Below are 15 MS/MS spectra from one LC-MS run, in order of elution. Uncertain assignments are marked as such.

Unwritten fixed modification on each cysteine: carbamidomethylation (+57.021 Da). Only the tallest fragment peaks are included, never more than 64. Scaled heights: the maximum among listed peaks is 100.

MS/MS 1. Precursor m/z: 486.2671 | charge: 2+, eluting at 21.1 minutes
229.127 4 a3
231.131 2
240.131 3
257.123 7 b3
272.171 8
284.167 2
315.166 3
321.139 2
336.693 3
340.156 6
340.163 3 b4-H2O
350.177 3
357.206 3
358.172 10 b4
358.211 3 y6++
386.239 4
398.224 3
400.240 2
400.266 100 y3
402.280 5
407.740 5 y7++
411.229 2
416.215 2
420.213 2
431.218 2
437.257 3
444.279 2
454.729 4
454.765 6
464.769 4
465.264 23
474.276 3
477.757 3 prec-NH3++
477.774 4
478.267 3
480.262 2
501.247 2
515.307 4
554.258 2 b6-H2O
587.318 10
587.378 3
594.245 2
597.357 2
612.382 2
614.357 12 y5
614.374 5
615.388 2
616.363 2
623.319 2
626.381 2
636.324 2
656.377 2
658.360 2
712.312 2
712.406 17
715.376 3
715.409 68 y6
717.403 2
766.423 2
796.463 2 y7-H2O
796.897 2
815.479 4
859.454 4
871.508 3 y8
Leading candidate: [Carbamyl]-GGVTVDPRK
Posterior probability: 0.80

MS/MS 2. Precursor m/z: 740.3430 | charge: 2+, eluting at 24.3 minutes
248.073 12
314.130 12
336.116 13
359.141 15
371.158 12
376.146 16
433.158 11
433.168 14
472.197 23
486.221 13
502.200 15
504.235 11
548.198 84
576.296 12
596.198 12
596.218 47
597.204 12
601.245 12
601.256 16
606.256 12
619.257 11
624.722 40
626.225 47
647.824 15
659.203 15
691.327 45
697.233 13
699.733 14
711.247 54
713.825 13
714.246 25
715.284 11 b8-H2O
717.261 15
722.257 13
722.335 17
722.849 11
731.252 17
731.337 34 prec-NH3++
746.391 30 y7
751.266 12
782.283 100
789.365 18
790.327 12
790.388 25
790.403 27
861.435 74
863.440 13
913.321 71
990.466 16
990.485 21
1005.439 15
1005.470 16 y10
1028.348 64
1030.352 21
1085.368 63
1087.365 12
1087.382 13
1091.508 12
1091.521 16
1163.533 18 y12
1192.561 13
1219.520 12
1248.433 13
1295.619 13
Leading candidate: DSISAGDSPQVAM[Oxidation]GK as its M+1 isotope
Posterior probability: 0.45

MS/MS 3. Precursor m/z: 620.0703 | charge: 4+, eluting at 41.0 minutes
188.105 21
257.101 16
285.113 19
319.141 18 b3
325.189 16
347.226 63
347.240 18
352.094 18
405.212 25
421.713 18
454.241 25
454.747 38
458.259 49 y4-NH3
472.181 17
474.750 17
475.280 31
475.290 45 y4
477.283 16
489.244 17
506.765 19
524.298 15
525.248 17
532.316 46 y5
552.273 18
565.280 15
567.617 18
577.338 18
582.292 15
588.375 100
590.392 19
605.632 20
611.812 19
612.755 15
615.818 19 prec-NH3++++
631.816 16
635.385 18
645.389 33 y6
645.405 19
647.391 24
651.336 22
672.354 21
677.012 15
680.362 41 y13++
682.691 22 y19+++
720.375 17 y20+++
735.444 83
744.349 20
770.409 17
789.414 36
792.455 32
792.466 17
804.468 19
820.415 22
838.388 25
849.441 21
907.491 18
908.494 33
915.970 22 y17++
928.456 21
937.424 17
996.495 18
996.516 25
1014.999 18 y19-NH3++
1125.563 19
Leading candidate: NGFIQSLKDDPSQSTN[Deamidated]VLGEAKK
Posterior probability: 0.50
Competing matches: NGFIQSLKDDPSQ[Deamidated]STNVLGEAKK (prob. 0.20)
The fragments leave the site open.

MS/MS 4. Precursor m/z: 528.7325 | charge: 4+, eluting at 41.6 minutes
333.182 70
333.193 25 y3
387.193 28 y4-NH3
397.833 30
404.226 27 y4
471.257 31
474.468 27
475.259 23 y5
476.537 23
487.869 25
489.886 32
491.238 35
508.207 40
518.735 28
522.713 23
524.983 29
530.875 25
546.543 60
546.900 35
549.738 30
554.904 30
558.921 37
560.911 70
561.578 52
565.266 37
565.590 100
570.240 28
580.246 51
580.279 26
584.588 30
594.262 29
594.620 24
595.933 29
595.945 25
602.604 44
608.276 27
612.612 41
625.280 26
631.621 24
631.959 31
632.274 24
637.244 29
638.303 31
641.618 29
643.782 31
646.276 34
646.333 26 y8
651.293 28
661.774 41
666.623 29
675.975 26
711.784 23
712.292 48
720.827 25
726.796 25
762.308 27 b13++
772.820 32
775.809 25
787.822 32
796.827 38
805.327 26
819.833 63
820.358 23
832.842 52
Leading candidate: SDQYGRVFTSWTGGGAAASR with a calcium ion in place of two protons (+37.947 Da); the site is not settled
Posterior probability: 0.35

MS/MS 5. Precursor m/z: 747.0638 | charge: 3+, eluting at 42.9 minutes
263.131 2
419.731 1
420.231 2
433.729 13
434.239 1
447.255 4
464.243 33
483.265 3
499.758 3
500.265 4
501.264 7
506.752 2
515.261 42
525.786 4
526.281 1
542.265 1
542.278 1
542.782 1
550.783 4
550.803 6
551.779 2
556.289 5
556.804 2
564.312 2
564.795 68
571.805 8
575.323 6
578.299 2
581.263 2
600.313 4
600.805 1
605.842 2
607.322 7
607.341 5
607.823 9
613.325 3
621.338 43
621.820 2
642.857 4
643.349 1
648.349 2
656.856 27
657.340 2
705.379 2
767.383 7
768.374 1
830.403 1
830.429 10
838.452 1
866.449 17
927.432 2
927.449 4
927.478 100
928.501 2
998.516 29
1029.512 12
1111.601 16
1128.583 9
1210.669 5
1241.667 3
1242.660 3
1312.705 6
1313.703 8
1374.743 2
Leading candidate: not identified

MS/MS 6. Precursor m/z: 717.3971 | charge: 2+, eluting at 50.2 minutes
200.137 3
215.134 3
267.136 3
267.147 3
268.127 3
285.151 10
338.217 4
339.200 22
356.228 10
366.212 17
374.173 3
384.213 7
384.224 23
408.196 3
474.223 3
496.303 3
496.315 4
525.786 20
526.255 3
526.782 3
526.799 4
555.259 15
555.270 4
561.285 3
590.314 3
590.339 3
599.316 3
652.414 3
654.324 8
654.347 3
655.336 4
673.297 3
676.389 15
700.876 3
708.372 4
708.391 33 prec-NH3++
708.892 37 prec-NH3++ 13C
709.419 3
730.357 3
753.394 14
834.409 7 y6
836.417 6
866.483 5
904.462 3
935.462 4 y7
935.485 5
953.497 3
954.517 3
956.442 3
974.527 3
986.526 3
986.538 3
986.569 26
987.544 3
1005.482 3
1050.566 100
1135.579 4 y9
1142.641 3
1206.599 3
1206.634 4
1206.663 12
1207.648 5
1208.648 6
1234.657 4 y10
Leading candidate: VVVVTTPFWKQE as its M+1 isotope
Posterior probability: 0.55

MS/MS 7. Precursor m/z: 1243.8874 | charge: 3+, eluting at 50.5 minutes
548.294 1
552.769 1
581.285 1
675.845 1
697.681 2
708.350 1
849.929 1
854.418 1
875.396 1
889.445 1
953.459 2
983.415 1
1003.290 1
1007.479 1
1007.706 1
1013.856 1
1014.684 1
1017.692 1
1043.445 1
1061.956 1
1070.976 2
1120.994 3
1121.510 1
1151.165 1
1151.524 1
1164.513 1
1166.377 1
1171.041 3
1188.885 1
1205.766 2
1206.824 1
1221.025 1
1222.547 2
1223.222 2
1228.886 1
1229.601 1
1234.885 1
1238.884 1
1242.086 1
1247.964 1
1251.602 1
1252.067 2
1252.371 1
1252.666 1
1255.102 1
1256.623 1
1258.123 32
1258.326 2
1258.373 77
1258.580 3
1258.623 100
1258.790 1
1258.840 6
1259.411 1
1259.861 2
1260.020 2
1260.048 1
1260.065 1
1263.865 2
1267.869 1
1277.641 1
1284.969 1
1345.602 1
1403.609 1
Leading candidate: unknown

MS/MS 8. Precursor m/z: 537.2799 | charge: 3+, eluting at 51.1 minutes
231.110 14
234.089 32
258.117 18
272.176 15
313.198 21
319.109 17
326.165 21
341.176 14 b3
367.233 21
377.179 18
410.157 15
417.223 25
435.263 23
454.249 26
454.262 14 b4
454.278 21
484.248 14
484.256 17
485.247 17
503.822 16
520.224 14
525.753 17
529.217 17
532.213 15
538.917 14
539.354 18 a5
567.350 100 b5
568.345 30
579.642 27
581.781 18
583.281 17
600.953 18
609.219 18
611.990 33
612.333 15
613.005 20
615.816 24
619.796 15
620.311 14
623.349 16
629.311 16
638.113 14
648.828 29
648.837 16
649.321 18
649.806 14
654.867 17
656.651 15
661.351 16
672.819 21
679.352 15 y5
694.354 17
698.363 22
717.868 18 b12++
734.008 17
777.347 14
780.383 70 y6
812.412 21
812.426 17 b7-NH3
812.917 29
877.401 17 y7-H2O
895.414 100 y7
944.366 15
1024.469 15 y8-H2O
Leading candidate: KDPIIFDTDEFIR as its M+1 isotope
Posterior probability: 0.99

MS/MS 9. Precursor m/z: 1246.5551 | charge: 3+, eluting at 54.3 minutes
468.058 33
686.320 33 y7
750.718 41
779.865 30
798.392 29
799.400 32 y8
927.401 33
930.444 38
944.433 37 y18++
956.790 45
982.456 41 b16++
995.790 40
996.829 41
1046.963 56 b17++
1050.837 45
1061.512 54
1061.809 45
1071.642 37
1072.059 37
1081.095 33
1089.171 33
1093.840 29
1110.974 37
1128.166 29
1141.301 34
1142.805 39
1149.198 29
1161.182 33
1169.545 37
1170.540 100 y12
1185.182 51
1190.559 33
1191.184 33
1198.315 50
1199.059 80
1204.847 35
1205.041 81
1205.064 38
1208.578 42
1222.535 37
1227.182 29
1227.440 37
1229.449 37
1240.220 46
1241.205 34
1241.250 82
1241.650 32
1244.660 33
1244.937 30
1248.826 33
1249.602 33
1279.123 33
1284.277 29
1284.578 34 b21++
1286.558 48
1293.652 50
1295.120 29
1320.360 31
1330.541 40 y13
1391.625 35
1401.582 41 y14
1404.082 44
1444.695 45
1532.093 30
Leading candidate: ICDELREGNPNNYQFIEIMACPGGCIN[Deamidated]GGGQPR
Posterior probability: 0.75
Competing matches: ICDELREGNPNNYQFIEIMACPGGCINGGGQ[Deamidated]PR (prob. 0.10)
The fragments leave the site open.

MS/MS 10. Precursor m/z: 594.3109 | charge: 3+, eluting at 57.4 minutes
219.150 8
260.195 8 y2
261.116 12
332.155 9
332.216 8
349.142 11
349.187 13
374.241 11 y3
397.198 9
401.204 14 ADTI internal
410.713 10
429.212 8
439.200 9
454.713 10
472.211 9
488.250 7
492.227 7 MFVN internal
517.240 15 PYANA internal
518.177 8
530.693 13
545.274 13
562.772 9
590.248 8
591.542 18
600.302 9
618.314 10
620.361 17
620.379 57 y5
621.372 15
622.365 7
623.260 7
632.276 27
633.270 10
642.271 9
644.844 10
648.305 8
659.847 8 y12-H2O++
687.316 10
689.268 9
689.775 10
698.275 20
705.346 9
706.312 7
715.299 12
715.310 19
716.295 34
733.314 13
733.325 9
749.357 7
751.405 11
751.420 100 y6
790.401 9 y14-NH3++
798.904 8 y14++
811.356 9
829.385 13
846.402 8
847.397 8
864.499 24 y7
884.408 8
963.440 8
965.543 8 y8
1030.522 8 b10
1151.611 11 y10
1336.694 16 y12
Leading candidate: AIPYANADTIMFVNIK
Posterior probability: 0.99

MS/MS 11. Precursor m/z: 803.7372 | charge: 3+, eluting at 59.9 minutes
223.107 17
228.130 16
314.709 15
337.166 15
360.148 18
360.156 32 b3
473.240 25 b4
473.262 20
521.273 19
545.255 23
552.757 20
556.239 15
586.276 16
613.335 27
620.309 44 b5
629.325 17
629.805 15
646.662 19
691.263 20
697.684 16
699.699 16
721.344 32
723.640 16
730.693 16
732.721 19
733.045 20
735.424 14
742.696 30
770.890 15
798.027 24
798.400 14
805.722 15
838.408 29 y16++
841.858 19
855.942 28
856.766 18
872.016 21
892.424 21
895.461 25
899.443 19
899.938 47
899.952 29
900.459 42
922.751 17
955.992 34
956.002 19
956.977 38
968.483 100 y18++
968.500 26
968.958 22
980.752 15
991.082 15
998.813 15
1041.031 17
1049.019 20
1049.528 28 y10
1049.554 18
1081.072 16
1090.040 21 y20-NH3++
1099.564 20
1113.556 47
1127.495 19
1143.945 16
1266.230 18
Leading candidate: DPFIFIDTKPNACGMLVGGLDK as its M+1 isotope
Posterior probability: 0.45

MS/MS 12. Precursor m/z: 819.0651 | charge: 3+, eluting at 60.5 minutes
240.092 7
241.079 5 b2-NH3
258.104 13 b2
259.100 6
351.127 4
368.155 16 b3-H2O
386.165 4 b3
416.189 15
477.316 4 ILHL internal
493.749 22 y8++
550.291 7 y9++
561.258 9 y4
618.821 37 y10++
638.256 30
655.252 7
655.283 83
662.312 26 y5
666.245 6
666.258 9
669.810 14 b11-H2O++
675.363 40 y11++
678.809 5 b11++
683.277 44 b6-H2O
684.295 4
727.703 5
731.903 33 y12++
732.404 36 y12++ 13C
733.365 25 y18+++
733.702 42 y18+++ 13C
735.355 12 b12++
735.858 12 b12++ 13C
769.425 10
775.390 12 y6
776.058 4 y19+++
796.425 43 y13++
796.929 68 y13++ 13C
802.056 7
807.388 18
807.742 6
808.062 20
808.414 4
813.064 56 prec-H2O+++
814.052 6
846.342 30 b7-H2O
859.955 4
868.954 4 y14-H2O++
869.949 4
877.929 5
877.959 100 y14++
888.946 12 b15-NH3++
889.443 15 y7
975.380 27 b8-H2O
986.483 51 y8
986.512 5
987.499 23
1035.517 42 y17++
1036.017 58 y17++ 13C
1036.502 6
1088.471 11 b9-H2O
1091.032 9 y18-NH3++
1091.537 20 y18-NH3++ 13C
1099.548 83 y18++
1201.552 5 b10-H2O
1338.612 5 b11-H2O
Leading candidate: EQQN[Ammonia-loss]AFYEILHLPNLTEEQR
Posterior probability: 0.70

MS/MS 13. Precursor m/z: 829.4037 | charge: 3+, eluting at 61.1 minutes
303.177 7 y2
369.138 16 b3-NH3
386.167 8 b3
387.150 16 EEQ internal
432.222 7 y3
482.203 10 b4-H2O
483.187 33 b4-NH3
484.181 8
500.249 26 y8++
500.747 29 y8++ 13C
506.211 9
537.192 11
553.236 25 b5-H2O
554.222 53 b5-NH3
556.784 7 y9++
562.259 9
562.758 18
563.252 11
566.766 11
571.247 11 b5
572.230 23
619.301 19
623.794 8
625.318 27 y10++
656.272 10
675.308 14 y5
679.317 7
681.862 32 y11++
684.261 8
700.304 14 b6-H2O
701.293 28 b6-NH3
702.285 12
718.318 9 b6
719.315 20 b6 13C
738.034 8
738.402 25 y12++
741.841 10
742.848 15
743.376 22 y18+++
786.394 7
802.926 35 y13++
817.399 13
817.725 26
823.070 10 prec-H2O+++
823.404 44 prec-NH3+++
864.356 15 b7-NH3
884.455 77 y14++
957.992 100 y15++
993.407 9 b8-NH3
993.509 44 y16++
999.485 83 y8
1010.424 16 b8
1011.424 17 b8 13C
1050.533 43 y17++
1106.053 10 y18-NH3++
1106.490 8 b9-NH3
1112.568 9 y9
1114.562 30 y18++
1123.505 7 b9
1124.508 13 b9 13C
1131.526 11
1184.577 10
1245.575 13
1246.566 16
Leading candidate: EQQNAFYEILHLPNLNEEQR as its M+1 isotope
Posterior probability: 0.90

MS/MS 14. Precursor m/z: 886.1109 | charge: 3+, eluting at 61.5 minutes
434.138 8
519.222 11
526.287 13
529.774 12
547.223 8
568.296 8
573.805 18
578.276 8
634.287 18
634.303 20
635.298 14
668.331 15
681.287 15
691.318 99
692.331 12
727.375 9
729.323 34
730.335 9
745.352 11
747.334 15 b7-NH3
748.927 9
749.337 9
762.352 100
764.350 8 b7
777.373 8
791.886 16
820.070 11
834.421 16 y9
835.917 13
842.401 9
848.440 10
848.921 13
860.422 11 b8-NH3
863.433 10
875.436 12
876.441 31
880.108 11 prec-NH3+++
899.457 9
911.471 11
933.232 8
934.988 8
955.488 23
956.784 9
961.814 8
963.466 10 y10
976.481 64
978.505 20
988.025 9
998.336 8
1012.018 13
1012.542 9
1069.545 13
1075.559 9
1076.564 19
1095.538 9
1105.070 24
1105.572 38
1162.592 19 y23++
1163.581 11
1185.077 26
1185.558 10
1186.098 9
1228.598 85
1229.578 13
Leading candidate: Q[Deamidated]MALFATLMGNIEVATEATGKGGTDK as its M+1 isotope
Posterior probability: 0.45
Competing matches: QMALFATLMGNIEVATEATGKGGTDK as its M+2 isotope (prob. 0.10)
The extra dalton could be deamidation or an isotope peak.

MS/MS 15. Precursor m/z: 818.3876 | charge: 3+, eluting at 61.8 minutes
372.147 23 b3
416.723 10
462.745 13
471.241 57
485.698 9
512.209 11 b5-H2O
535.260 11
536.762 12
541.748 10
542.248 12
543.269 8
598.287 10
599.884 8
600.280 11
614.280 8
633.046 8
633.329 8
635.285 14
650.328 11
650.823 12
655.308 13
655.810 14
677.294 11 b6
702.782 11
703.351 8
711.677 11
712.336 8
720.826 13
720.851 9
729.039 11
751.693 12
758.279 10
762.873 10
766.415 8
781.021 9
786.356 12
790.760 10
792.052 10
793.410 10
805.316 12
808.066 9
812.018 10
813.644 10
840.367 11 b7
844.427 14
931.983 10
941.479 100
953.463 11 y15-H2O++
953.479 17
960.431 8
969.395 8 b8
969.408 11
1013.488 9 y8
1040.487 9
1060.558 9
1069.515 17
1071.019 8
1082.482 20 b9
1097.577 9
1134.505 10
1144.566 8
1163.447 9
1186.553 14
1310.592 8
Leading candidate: DQQSAFYEILNMPNLNE[Methyl]EQR
Posterior probability: 0.20
Competing matches: DQQSAFYEILNMPNLNEE[Methyl]QR (prob. 0.20)
The fragments leave the site open.

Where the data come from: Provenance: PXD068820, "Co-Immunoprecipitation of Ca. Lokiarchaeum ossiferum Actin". The origin of the sample is Candidatus Lokiarchaeum ossiferum. Mild formaldehyde crosslinking, detergent lysis, anti-Lokiactin or IgG magnetic-bead IP; on-bead LysC/trypsin digestion, C18 StageTips; nanoLC (Aurora C18, 60 min gradient) on timsTOF HT in DDA-PASEF mode; FragPipe label-free quantification. Experimental condition: material: formaldehyde-crosslinked cell lysate; treatment: IgG beads (control); extract: immunoprecipitation, on-bead digest. The sample was digested using trypsin. Acquisition was done on timsTOF HT.